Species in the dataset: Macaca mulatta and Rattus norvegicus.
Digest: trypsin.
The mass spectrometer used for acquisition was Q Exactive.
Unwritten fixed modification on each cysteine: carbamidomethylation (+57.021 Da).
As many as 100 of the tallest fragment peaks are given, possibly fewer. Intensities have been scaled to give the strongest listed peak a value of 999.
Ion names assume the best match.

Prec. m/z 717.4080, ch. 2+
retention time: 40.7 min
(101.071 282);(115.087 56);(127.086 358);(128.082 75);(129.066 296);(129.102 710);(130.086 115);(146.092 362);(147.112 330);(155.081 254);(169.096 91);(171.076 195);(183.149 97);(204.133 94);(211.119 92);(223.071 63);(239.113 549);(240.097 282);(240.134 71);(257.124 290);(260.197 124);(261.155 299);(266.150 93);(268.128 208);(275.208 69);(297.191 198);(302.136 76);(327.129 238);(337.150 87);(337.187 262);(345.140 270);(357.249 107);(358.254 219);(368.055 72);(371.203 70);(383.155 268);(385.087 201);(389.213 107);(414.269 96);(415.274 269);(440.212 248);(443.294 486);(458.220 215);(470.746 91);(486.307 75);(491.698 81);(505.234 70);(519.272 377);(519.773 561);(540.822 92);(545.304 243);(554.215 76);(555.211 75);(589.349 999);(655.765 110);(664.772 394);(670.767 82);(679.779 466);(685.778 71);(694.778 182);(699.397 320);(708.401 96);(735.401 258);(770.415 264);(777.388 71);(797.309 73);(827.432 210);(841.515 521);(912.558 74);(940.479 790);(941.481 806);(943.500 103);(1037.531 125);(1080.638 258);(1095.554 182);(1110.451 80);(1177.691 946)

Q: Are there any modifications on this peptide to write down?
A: No, none to report.

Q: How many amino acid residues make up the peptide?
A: The peptide has 14 residues.

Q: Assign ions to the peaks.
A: y1 = 147.112, y2 = 275.208, y4 = 443.294, y8 = 841.515, y11 = 1080.638, y11(2+) = 540.822, y12 = 1177.691, y12(2+) = 589.349, b2 = 257.124, y1-18 = 129.102, y1-17 = 130.086, b2-18 = 239.113, b2-17 = 240.097, b3-17 = 337.150, b5-17 = 505.234, a1 = 101.071, parent-18(2+) = 708.401, internal PAA = 240.134, internal PPA = 266.150, internal PAK = 297.191, internal PPAA = 337.187

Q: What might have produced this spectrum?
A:
1. QQPPAAPTTVPAKK (confidence 0.99)

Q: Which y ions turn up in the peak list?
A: y1, y2, y4, y8, y11 and y12.

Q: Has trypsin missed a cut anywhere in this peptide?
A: 1, C-terminal to K13.

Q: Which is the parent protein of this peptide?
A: BM88 antigen (EGK_05829, A0A8J8Y4J7, Macaca mulatta), residues 49 to 62.

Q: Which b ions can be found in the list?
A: b2.